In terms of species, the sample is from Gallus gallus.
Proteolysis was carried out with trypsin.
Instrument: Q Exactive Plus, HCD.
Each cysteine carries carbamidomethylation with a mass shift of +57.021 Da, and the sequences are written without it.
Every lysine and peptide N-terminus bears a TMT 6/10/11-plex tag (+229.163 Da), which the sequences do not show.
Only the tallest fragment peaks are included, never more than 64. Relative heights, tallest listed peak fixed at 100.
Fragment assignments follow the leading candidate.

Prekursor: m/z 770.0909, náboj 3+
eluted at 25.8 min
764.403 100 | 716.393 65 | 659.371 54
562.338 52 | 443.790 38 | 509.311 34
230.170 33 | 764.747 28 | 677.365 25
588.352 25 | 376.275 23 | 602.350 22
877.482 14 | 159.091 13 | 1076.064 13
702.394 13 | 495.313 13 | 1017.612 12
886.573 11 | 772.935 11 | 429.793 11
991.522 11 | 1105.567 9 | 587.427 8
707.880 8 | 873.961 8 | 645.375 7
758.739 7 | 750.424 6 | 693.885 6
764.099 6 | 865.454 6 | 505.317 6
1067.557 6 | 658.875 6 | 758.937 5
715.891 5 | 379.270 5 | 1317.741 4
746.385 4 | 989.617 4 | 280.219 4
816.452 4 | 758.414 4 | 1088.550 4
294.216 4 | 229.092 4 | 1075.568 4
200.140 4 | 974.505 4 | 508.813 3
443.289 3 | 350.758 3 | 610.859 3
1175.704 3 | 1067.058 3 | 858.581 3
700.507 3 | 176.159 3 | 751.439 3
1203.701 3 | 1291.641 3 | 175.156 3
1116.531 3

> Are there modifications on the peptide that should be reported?
Negative.

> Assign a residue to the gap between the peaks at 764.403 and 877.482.
The gap equals 113.079 and corresponds to leucine or isoleucine (L/I), which has a residue mass of 113.084.

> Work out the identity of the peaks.
mz,ion
159.091,imm W
229.092,int NN
230.170,cleaved tag
294.216,b1^2+
350.758,b2^2+
376.275,y1
379.270,b3^2+
443.790,b4^2+
505.317,y2
509.311,b5^2+
562.338,y3
587.427,b1
602.350,b6^2+
659.371,b7^2+
677.365,y4
700.507,b2
707.880,b8-NH3^2+
716.393,b8^2+
746.385,y5-H2O
764.403,y5
772.935,b9^2+
816.452,b10^2+
858.581,a4
865.454,b11-NH3^2+
873.961,b11^2+
877.482,y6
886.573,b4
974.505,y7-NH3
989.617,a5
991.522,y7
1017.612,b5
1105.567,y8
1175.704,a6
1203.701,b6
1291.641,y9
1317.741,b7

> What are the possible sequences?
- KLGEMWNNLSDGEK [0.99]